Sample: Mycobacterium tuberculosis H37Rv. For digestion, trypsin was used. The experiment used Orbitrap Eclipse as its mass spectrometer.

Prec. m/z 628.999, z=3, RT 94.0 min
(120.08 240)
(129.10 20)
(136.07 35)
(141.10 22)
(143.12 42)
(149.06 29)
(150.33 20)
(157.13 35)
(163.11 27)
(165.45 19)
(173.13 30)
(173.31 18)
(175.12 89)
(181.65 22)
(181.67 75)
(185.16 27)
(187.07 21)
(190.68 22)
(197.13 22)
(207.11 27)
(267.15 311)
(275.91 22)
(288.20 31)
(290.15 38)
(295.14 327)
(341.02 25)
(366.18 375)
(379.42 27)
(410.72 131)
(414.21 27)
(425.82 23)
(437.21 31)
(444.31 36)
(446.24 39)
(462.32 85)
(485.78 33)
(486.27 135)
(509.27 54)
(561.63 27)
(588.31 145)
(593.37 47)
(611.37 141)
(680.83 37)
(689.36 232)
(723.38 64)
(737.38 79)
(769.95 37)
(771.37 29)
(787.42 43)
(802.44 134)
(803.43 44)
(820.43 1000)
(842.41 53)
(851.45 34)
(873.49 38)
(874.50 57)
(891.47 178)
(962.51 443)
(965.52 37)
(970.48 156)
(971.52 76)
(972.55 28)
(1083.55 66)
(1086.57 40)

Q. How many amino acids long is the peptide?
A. Number of residues: 16.

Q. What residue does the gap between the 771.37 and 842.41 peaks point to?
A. They sit 71.04 apart, and that matches alanine (A) (residue mass 71.04).

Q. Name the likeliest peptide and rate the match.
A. YLHELDAQLLTGQIDR
Certainty: secure

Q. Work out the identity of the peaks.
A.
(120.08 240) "n/a"
(129.10 20) "n/a"
(136.07 35) "Imm-Y"
(141.10 22) "n/a"
(143.12 42) "n/a"
(149.06 29) "n/a"
(150.33 20) "n/a"
(157.13 35) "n/a"
(163.11 27) "n/a"
(165.45 19) "n/a"
(173.13 30) "n/a"
(173.31 18) "n/a"
(175.12 89) "y1"
(181.65 22) "n/a"
(181.67 75) "n/a"
(185.16 27) "n/a"
(187.07 21) "n/a"
(190.68 22) "n/a"
(197.13 22) "n/a"
(207.11 27) "n/a"
(267.15 311) "n/a"
(275.91 22) "n/a"
(288.20 31) "n/a"
(290.15 38) "y2"
(295.14 327) "n/a"
(341.02 25) "n/a"
(366.18 375) "n/a"
(379.42 27) "n/a"
(410.72 131) "n/a"
(414.21 27) "b3"
(425.82 23) "n/a"
(437.21 31) "n/a"
(444.31 36) "n/a"
(446.24 39) "n/a"
(462.32 85) "n/a"
(485.78 33) "n/a"
(486.27 135) "n/a"
(509.27 54) "n/a"
(561.63 27) "n/a"
(588.31 145) "y5"
(593.37 47) "n/a"
(611.37 141) "n/a"
(680.83 37) "n/a"
(689.36 232) "y6"
(723.38 64) "n/a"
(737.38 79) "n/a"
(769.95 37) "n/a"
(771.37 29) "b6"
(787.42 43) "n/a"
(802.44 134) "y7"
(803.43 44) "n/a"
(820.43 1000) "n/a"
(842.41 53) "b7"
(851.45 34) "n/a"
(873.49 38) "n/a"
(874.50 57) "n/a"
(891.47 178) "n/a"
(962.51 443) "n/a"
(965.52 37) "n/a"
(970.48 156) "b8"
(971.52 76) "n/a"
(972.55 28) "n/a"
(1083.55 66) "b9"
(1086.57 40) "n/a"

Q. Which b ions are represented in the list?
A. b3, b6, b7, b8 and b9.

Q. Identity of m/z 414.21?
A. Peak m/z 414.21 -> b3: the first 3 residues (YLH), charge 1+.